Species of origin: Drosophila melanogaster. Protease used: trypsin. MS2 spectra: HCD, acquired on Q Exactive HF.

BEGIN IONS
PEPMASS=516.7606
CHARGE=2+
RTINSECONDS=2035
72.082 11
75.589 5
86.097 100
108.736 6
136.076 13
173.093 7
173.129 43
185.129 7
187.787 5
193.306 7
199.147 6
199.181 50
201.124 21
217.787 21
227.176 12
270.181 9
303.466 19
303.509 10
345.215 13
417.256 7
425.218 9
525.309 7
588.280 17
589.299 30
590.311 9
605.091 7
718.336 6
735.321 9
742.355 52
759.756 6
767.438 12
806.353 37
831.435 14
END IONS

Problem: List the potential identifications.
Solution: IIAM[Oxidation]YYSR
Assignment confidence: fairly high

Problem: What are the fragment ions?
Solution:
* 86.10 = imm(L/I)
* 742.36 = y6-CH4SO
* 199.18 = a2
* 806.35 = y6
* 588.28 = y4
* 136.08 = imm(Y)
* 227.18 = b2
* 735.32 = y5
* 425.22 = y3
* 185.13 = internal-IA